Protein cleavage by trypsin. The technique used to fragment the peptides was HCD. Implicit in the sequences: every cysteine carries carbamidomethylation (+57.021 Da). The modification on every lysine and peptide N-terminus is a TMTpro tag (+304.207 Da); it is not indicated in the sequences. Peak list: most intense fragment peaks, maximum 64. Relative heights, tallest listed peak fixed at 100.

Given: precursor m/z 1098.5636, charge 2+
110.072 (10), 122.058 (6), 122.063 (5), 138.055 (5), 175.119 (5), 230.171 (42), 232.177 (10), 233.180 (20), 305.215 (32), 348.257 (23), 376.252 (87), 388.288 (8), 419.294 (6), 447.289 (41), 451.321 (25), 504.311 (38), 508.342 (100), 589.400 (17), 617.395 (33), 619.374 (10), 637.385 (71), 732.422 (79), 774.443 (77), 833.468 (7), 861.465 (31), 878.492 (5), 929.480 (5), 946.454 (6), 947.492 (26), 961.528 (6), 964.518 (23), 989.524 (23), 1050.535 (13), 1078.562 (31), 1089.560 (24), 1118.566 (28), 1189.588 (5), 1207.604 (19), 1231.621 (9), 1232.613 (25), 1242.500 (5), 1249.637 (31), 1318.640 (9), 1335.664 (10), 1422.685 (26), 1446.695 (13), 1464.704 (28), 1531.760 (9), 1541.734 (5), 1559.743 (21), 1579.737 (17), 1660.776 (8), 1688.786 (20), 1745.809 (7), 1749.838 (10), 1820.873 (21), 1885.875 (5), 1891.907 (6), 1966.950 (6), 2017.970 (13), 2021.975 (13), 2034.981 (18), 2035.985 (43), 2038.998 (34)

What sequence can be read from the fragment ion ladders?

The precursor ion (m/z 1098.5636, charge 2+) has a neutral mass of 2195.113 Da.

y series, read from the C-terminus, starting from water plus a proton (19.018):
y1 451.321: +432.303 = K(+304.21)
y2 508.342: +57.021 = G
y3 637.385: +129.043 = E
y4 774.443: +137.058 = H
y5 964.518: +190.075 = W(+3.99)
y6 1078.562: +114.044 = N
y7 1207.604: +129.042 = E
y8 1335.664: +128.060 = Q
y9 1464.704: +129.040 = E
y10 1579.737: +115.033 = D
y12 1749.838: +170.101 = a gap that fits A + V, or G + L/I (order open)
y13 1820.873: +71.035 = A
Remaining mass between the last y ion and MH+: 375.25 = A with the terminal +304.21

b ladder (N-terminus first), start = proton (1.007):
b1 376.252: +375.245 = A with the terminal +304.21
b2 447.289: +71.037 = A
b3 504.311: +57.022 = G
b4 617.395: +113.084 = L/I
b5 732.422: +115.027 = D
b6 861.465: +129.043 = E
b7 989.524: +128.059 = Q
b8 1118.566: +129.042 = E
b9 1232.613: +114.047 = N
b10 1422.685: +190.072 = W(+3.99)
b11 1559.743: +137.058 = H
b12 1688.786: +129.043 = E
b13 1745.809: +57.023 = G
Step from the last b ion to MH+ less water: 432.30 = K(+304.21)

Sequence matched: AAGIDEQENW[Trp->Kynurenin]HEGK (theoretical mass 2195.110 Da). These steps cannot tell L from I.

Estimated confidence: 90%
Assignments:
110.072 → immonium H
305.215 → intact tag
348.257 → a1
376.252 → b1
419.294 → a2
447.289 → b2
451.321 → y1
504.311 → b3
508.342 → y2
589.400 → a4
617.395 → b4
619.374 → y3-H2O
637.385 → y3
732.422 → b5
774.443 → y4
833.468 → a6
861.465 → b6
947.492 → y5-NH3
961.528 → a7
964.518 → y5
989.524 → b7
1078.562 → y6
1089.560 → p-H2O++
1118.566 → b8
1189.588 → y7-H2O
1207.604 → y7
1232.613 → b9
1318.640 → y8-NH3
1335.664 → y8
1422.685 → b10
1446.695 → y9-H2O
1464.704 → y9
1541.734 → b11-H2O
1559.743 → b11
1579.737 → y10
1688.786 → b12
1745.809 → b13
1749.838 → y12
1820.873 → y13